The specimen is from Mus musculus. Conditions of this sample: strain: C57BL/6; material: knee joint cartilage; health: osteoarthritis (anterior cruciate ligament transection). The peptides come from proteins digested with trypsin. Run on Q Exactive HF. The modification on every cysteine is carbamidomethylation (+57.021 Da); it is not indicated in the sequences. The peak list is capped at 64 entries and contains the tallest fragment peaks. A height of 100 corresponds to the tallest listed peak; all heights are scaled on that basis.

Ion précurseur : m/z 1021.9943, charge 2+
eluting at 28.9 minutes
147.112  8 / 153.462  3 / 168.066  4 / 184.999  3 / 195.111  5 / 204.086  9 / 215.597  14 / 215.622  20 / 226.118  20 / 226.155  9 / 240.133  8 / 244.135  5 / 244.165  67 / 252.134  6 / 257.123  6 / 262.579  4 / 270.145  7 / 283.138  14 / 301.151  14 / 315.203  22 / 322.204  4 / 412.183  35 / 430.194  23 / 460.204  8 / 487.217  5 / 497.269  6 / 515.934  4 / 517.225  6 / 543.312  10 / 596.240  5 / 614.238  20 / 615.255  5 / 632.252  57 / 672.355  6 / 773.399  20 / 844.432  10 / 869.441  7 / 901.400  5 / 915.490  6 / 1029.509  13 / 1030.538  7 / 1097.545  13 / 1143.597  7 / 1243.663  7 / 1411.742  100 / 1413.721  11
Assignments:
147.112  y1 +K
244.165  y2 +P
315.203  y3 +A
543.312  y5 +ID
672.355  y6 +E
773.399  y7 +T
844.432  y8 +A
1029.509  y10 +NA
1243.663  y12 +TI
1411.742  y14 +PA
301.151  b3 +GDK
430.194  b4 +E
517.225  b5 +S
632.252  b6 +D
226.155  y2-H2O
283.138  b3-H2O
412.183  b4-H2O
614.238  b6-H2O
252.134  PAT-H2O internal
257.123  NAA internal
270.145  PAT internal
460.204  DKES internal
497.269  PATIN internal
First choice: GDKESDPATINAATEIDAPK
Certainty: 99%
Modifications: none; Mass error: -3.1 ppm; Matched intensity: 73%; Cleavages seen: 13 of 19; Protein: Tenascin (Tnc, Q80YX1); Residues: 970-989; Organism: Mus musculus